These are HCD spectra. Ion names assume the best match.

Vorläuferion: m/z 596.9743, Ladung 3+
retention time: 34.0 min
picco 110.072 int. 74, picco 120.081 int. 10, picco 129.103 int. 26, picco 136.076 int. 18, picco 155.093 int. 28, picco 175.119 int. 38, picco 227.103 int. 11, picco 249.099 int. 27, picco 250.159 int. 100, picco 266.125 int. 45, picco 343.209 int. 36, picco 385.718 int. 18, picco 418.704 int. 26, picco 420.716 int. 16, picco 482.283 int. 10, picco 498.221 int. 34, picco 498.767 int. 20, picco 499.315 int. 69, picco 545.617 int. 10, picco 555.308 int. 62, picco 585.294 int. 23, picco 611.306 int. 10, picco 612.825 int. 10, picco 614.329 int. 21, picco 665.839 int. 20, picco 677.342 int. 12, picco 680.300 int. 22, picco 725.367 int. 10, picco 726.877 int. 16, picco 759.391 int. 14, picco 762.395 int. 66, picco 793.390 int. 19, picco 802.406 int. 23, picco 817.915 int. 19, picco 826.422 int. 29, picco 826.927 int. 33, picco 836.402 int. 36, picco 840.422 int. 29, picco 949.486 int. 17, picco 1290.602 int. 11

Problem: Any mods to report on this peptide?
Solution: No modification to report.

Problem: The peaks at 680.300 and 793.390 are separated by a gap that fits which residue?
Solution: That is a gap of 113.090, so it matches leucine or isoleucine (L/I) (residue mass 113.084).

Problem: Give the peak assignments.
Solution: 175.119: y1 +R | 499.315: y4 +PAR | 250.159: y4++ | 385.718: y7++ +GVD | 498.767: y9++ +PE | 555.308: y10++ +L | 612.825: y11++ +D | 677.342: y12++ +E | 726.877: y13++ +V | 762.395: y14++ +A | 826.422: y15++ +Q | 266.125: b2 +HQ | 680.300: b6 | 793.390: b7 +L | 1290.602: b12 | 482.283: y4-NH3 | 817.915: y15-NH3++ | 249.099: b2-NH3 | 227.103: internal-PE | 498.221: internal-PEGVD | 110.072: immonium H | 826.927: y15++ 13C

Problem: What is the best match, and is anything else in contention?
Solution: HQAVEDLPEGVDPARR
P(correct): 99%

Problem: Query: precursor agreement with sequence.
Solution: theoretical_mz=596.9711; error=+5.4 ppm.